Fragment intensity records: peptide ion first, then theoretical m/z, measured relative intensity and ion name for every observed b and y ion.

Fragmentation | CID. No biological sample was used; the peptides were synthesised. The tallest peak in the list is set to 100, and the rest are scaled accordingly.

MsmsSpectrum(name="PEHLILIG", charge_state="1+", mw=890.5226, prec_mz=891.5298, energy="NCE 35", data=[(364.162,2,"b3"),(477.246,6,"b4"),(590.330,20,"b5"),(665.434,2,"y6"),(703.414,45,"b6"),(816.498,100,"b7")])

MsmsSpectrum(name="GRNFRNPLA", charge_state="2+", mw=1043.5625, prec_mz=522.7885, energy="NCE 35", data=[(203.139,4,"y2"),(214.130,8,"b2"),(285.672,1,"y5 2+"),(300.192,15,"y3"),(316.175,36,"b5 2+"),(328.173,8,"b3"),(359.206,28,"y6 2+"),(373.196,100,"b6 2+"),(414.235,8,"y4"),(416.227,3,"y7 2+"),(421.723,24,"b7 2+"),(475.241,7,"b4"),(478.265,67,"b8 2+"),(494.278,43,"y8 2+"),(570.336,7,"y5"),(631.342,9,"b5"),(717.404,15,"y6"),(745.385,3,"b6"),(831.447,32,"y7"),(842.438,3,"b7")])

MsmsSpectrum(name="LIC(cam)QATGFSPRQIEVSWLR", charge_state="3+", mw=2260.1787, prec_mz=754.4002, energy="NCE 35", data=[(227.175,2,"b2"),(387.206,5,"b3"),(515.265,1,"b4"),(561.314,2,"y4"),(586.302,6,"b5"),(642.365,21,"y10 2+"),(660.383,3,"y5"),(680.346,4,"b12 2+"),(685.881,30,"y11 2+"),(687.349,5,"b6"),(736.888,4,"b13 2+"),(744.371,7,"b7"),(787.926,31,"y13 2+"),(789.425,6,"y6"),(801.409,1,"b14 2+"),(838.449,45,"y14 2+"),(850.943,3,"b15 2+"),(873.968,48,"y15 2+"),(891.439,6,"b8"),(902.509,1,"y7"),(937.997,36,"y16 2+"),(978.471,5,"b9"),(987.499,1,"b17 2+"),(1018.013,100,"y17 2+"),(1030.568,1,"y8"),(1074.555,2,"y18 2+")])

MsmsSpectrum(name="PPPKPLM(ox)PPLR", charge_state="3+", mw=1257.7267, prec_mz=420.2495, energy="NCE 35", data=[(175.119,4,"y1"),(195.113,9,"b2"),(241.658,9,"y4 2+"),(315.176,9,"y5 2+"),(385.256,4,"y3"),(389.220,10,"b7 2+"),(482.309,62,"y4"),(484.292,6,"y8 2+"),(532.818,100,"y9 2+"),(542.815,6,"b10 2+"),(581.344,100,"y10 2+"),(629.344,5,"y5"),(630.397,4,"b6"),(777.433,1,"b7"),(839.481,22,"y7")])

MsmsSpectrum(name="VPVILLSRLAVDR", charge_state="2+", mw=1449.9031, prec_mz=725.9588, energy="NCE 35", data=[(290.146,2,"y2"),(296.197,5,"b3"),(389.214,3,"y3"),(408.738,2,"y7 2+"),(409.281,6,"b4"),(439.795,2,"b8 2+"),(460.251,5,"y4"),(465.280,2,"y8 2+"),(496.337,1,"b9 2+"),(522.365,7,"b5"),(531.855,2,"b10 2+"),(573.336,11,"y5"),(578.364,6,"y10 2+"),(627.898,3,"y11 2+"),(635.449,3,"b6"),(638.903,1,"b12 2+"),(676.425,20,"y12 2+"),(878.582,9,"b8"),(929.553,1,"y8"),(991.666,4,"b9"),(1042.637,3,"y9"),(1062.703,9,"b10"),(1161.772,9,"b11"),(1276.799,100,"b12")])

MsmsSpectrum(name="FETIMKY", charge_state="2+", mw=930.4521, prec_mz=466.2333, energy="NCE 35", data=[(182.081,24,"y1"),(277.118,57,"b2"),(277.654,6,"y4 2+"),(310.176,10,"y2"),(375.696,7,"b6 2+"),(378.166,11,"b3"),(392.699,1,"y6 2+"),(441.217,15,"y3"),(491.250,5,"b4"),(554.301,12,"y4"),(622.291,13,"b5"),(655.348,100,"y5"),(750.385,29,"b6"),(784.391,4,"y6")])

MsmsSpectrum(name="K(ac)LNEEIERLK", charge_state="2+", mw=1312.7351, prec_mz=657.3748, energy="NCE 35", data=[(260.197,10,"y2"),(284.197,28,"b2"),(328.666,2,"b5 2+"),(385.208,3,"b6 2+"),(394.237,2,"y6 2+"),(398.240,29,"b3"),(416.298,54,"y3"),(449.729,1,"b7 2+"),(515.780,24,"y8 2+"),(527.282,70,"b4"),(527.780,27,"b8 2+"),(545.341,39,"y4"),(572.322,22,"y9 2+"),(584.322,11,"b9 2+"),(769.409,17,"b6"),(787.467,45,"y6"),(898.452,29,"b7"),(916.510,36,"y7"),(1030.553,100,"y8"),(1054.553,28,"b8"),(1143.637,9,"y9"),(1167.637,45,"b9")])

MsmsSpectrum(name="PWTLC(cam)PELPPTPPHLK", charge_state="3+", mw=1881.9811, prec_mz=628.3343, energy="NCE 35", data=[(199.132,1,"y3 2+"),(284.139,2,"b2"),(296.184,2,"y5 2+"),(395.235,2,"y7 2+"),(443.761,100,"y8 2+"),(498.271,1,"b4"),(500.303,6,"y9 2+"),(591.361,6,"y5"),(613.351,9,"y11 2+"),(658.302,10,"b5"),(692.409,2,"y6"),(693.366,1,"y12 2+"),(749.908,2,"y13 2+"),(755.354,1,"b6"),(789.462,15,"y7"),(800.432,6,"y14 2+"),(812.403,1,"b14 2+"),(868.945,6,"b15 2+"),(884.397,21,"b7"),(886.515,33,"y8"),(893.471,1,"y15 2+"),(997.481,33,"b8"),(999.599,2,"y9")])

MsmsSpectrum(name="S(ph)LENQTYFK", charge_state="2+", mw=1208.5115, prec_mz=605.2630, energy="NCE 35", data=[(279.650,2,"y4 2+"),(281.090,22,"b2"),(294.181,52,"y2"),(410.132,35,"b3"),(457.245,37,"y3"),(465.222,13,"y7 2+"),(521.764,6,"y8 2+"),(524.175,8,"b4"),(558.292,66,"y4"),(652.234,23,"b5"),(686.351,17,"y5"),(753.281,9,"b6"),(800.394,100,"y6"),(916.345,13,"b7"),(929.436,39,"y7"),(1063.413,17,"b8")])

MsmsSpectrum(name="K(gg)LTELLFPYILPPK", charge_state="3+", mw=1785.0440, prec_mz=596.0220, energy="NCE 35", data=[(227.655,1,"y4 2+"),(244.166,7,"y2"),(341.218,81,"y3"),(356.229,2,"b2"),(406.747,13,"b6 2+"),(414.255,100,"y7 2+"),(454.302,9,"y4"),(457.277,10,"b3"),(480.282,63,"b7 2+"),(487.789,81,"y8 2+"),(528.808,5,"b8 2+"),(544.331,2,"y9 2+"),(567.386,21,"y5"),(586.320,4,"b4"),(610.340,3,"b9 2+"),(666.882,15,"b10 2+"),(699.404,12,"b5"),(715.918,2,"y12 2+"),(723.424,66,"b11 2+"),(730.450,8,"y6"),(772.460,4,"y13 2+"),(812.488,48,"b6"),(827.503,74,"y7"),(959.556,43,"b7"),(974.571,9,"y8")])

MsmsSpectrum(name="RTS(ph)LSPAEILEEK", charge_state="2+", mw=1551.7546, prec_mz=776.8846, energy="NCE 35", data=[(258.156,40,"b2"),(276.155,33,"y2"),(361.665,1,"b6 2+"),(380.708,1,"y6 2+"),(405.198,17,"y3"),(425.154,3,"b3"),(461.705,3,"b8 2+"),(508.269,2,"y9 2+"),(518.282,40,"y4"),(538.238,5,"b4"),(564.811,2,"y10 2+"),(574.789,3,"b10 2+"),(625.271,19,"b5"),(631.366,43,"y5"),(639.310,4,"b11 2+"),(648.310,2,"y11 2+"),(698.834,2,"y12 2+"),(703.832,10,"b12 2+"),(722.323,4,"b6"),(760.409,10,"y6"),(793.360,9,"b7"),(831.446,7,"y7"),(922.403,31,"b8"),(928.499,100,"y8"),(1015.531,91,"y9"),(1035.487,36,"b9"),(1128.615,73,"y10"),(1148.571,25,"b10"),(1277.614,42,"b11"),(1295.613,17,"y11"),(1406.656,22,"b12")])

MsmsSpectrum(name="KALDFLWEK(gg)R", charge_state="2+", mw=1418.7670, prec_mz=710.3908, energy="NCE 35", data=[(313.223,8,"b3"),(417.257,57,"y2"),(423.235,1,"y5 2+"),(428.250,40,"b4"),(496.769,3,"y6 2+"),(546.299,38,"y3"),(554.283,2,"y7 2+"),(575.319,18,"b5"),(610.825,6,"y8 2+"),(623.335,3,"b9 2+"),(646.343,16,"y9 2+"),(688.403,46,"b6"),(732.379,90,"y4"),(845.463,57,"y5"),(874.482,15,"b7"),(992.531,100,"y6"),(1003.525,27,"b8"),(1107.558,40,"y7"),(1220.642,30,"y8"),(1245.663,8,"b9"),(1291.679,28,"y9")])

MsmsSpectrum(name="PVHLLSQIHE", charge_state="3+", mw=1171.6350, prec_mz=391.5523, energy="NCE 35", data=[(148.060,8,"y1"),(197.128,1,"b2"),(224.139,5,"b4 2+"),(280.681,41,"b5 2+"),(285.119,8,"y2"),(307.151,15,"y5 2+"),(324.197,15,"b6 2+"),(334.187,26,"b3"),(363.693,16,"y6 2+"),(398.203,9,"y3"),(420.235,4,"y7 2+"),(444.769,2,"b8 2+"),(447.271,57,"b4"),(488.764,3,"y8 2+"),(513.298,21,"b9 2+"),(526.262,10,"y4"),(538.298,6,"y9 2+"),(560.355,9,"b5"),(613.294,100,"y5"),(647.388,2,"b6"),(726.378,5,"y6"),(775.446,2,"b7"),(888.530,2,"b8")])